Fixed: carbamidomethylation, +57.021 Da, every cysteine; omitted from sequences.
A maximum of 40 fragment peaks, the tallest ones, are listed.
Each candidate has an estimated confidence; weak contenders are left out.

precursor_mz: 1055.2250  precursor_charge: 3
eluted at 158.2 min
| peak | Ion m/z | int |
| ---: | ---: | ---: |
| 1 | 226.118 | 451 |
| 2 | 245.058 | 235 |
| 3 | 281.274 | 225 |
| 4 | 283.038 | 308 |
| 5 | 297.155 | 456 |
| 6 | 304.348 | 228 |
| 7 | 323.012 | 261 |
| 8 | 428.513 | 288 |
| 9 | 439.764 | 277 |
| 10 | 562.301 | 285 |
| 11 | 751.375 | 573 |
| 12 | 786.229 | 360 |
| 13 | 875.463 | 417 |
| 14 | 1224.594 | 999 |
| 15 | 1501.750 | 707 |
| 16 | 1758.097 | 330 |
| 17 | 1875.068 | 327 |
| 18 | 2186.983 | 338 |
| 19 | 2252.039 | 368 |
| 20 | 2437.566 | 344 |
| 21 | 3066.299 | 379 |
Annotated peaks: y5 (562.301), y14 (1501.750), y14^2+ (751.375), b8 (875.463), b11 +FSD (1224.594), internal PQA (297.155)
Ranked matches:
1. FPFDAAIIFSDILVIPQALGMDVQMVQGK (tentative, 60%)
Measured neutral mass: 3162.653 Da

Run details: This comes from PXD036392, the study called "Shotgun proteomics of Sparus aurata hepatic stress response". This sample is of Sparus aurata origin. Sample details: material: liver; trial: overcrowding; time: 54 days. The digest was prepared with trypsin. These spectra were measured on Q Exactive.